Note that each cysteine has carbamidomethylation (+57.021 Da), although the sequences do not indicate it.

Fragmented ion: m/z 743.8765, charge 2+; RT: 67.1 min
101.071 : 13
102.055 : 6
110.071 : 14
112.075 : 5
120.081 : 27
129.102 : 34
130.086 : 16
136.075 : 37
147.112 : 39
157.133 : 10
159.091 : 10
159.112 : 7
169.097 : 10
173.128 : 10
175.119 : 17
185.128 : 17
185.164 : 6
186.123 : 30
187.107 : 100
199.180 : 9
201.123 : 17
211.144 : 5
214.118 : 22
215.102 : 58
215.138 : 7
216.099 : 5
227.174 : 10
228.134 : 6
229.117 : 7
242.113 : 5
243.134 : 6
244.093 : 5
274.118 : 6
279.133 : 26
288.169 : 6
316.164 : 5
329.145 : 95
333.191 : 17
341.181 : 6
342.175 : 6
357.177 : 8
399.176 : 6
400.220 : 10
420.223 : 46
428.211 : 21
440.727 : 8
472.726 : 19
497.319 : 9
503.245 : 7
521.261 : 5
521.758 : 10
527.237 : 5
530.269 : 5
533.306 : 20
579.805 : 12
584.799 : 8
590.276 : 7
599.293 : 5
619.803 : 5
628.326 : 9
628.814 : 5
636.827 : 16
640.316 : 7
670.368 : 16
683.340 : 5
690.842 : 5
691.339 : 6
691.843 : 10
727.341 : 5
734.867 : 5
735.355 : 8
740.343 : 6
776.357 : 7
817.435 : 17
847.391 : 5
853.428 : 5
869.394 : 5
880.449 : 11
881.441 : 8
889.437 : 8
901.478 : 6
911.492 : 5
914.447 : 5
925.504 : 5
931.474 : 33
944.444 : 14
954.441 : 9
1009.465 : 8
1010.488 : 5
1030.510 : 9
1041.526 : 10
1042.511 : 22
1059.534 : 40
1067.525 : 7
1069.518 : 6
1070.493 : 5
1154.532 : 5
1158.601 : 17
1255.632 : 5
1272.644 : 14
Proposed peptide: N(deam)VNVQNFHISWK, almost certain, 98%
Elemental formula: C68H99N19O19; Theoretical neutral mass: 1485.7365 Da; Explained intensity: 66%; Bond coverage: 10 of 11; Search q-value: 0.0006; Organism: Homo sapiens; Residues the ladder does not order: N1-V2
Matched peaks:
  101.071 imm(Q)
  110.071 imm(H)
  120.081 imm(F)
  129.102 y1-H2O
  130.086 y1-NH3
  147.112 y1
  159.091 imm(W)
  173.128 IS-CO internal
  186.123 VN-CO internal
  187.107 a2
  201.123 IS internal
  214.118 VN internal
  215.102 b2
  228.134 VQ internal
  274.118 SW internal
  316.164 y2-NH3
  329.145 b3
  333.191 y2
  342.175 NVQ internal
  399.176 NFH internal
  400.220 a4
  420.223 y3
  428.211 b4
  521.261 y8-H2O 2+
  521.758 y8-NH3 2+
  527.237 QNFH internal
  530.269 y8 2+
  533.306 y4
  579.805 y9 2+
  636.827 y10 2+
  670.368 y5
  734.867 precursor-H2O 2+
  735.355 precursor-NH3 2+
  817.435 y6
  914.447 y7-NH3
  931.474 y7
  954.441 b8
  1041.526 y8-H2O
  1042.511 y8-NH3
  1059.534 y8
  1067.525 b9
  1158.601 y9
  1272.644 y10

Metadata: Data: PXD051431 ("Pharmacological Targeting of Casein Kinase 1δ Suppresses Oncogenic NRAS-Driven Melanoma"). Sample: Homo sapiens. The study asks how oncogenic NRAS Q61 mutants are stabilised in melanoma and identifies CK1δ and the deubiquitinase USP46 as regulators. Tandem affinity purification coupled to mass spectrometry was used to find interactors of FLAG-S-tagged NRAS Q61R and USP46, compared with an empty vector control, in melanoma cells. Recorded for this sample: material: cells; treatment: bait: FLAG-S-USP46; extract: tandem affinity purification (anti-FLAG then S-protein). Cleaved with trypsin. Instrument used: Q Exactive. Fragmentation used: HCD.